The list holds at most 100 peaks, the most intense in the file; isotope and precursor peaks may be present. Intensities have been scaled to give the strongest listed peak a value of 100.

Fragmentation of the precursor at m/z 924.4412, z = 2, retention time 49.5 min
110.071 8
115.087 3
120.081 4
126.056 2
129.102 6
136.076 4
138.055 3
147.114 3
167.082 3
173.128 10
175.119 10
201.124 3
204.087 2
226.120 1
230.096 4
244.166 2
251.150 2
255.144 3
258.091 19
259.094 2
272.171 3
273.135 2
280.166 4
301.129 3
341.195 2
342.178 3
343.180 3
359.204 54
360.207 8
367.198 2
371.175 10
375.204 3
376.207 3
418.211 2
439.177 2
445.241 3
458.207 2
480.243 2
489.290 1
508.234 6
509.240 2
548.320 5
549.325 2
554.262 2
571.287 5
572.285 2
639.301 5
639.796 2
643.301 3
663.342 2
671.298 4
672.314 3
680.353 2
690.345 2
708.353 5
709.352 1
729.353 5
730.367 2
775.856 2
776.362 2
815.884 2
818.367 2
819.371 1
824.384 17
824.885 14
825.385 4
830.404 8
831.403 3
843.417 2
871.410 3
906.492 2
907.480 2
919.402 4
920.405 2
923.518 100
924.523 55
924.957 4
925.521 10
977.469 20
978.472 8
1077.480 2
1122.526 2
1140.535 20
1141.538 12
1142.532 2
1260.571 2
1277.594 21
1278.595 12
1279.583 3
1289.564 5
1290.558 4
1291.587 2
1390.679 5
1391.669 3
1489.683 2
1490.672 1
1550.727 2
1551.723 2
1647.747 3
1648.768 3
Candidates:
* SLPC(cam)IHYFTGTPDPSR: confident, 99%
Modifications: carbamidomethylation on C4; Elemental formula: C82H122N22O25S; Error: +0.3 ppm; Matched intensity: 57%; Cleavages seen: 11 of 15; Protein match: Secernin 1 (SCRN1, A0A5F9CBZ6); Location: 287-302; Protein's organism: Oryctolagus cuniculus; Measured neutral mass: 1846.868 Da
Peaks accounted for:
  110.071 imm H
  120.081 imm F
  136.076 imm Y
  173.128 a2
  175.119 y1
  201.124 b2
  230.096 internal PC(cam)-CO
  251.150 internal IH
  258.091 internal PC(cam)
  259.094 internal PC(cam) 13C
  273.135 internal HY-CO
  280.166 b3-H2O
  301.129 internal HY
  341.195 y3-H2O
  342.178 y3-NH3
  359.204 y3
  360.207 y3 13C
  371.175 internal LPC(cam)
  458.207 b4
  508.234 internal PC(cam)IH
  509.240 internal PC(cam)IH 13C
  554.262 y5-NH3
  571.287 b5
  639.301 b11²⁺
  671.298 internal PC(cam)IHY
  680.353 a6
  690.345 b6-H2O
  708.353 b6
  709.352 b6 13C
  729.353 y7
  775.856 y13²⁺
  776.362 y13²⁺ 13C
  818.367 internal PC(cam)IHYF
  819.371 internal PC(cam)IHYF 13C
  824.384 y14²⁺
  824.885 y14²⁺ 13C
  825.385 y14²⁺ 13C2
  830.404 y8
  831.403 y8 13C
  843.417 a7
  871.410 b7
  977.469 y9
  978.472 y9 13C
  1122.526 y10-H2O
  1140.535 y10
  1141.538 y10 13C
  1142.532 y10 13C2
  1260.571 y11-NH3
  1277.594 b11
  1278.595 b11 13C
  1390.679 y12
  1489.683 b13
  1550.727 y13
  1551.723 y13 13C
  1647.747 y14

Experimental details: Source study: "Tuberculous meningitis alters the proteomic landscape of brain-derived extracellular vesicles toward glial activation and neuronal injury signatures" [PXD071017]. organism=Oryctolagus cuniculus. Experimental condition: material: brain-derived extracellular vesicles. The digest was prepared with trypsin. Recorded on Orbitrap Exploris 240.